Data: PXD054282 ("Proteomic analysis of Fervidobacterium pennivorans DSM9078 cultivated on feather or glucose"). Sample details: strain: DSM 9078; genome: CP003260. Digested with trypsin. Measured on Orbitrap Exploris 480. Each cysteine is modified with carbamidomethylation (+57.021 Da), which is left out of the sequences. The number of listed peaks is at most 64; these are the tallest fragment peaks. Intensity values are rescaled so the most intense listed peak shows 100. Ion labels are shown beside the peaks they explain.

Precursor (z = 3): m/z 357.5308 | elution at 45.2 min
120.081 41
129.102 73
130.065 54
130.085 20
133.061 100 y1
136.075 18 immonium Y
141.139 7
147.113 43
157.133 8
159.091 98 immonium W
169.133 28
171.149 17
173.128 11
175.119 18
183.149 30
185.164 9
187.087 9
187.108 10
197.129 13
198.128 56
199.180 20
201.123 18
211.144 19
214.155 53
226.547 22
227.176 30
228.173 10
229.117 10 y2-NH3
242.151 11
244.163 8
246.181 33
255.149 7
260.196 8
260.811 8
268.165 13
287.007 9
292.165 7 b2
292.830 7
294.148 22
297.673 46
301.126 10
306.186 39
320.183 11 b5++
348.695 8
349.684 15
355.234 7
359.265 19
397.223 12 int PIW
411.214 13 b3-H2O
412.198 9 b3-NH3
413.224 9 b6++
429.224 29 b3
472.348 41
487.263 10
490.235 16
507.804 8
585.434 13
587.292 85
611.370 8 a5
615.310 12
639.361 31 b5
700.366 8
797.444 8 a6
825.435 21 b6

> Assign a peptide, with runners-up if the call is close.
KYHPIWLN (prob. 98%)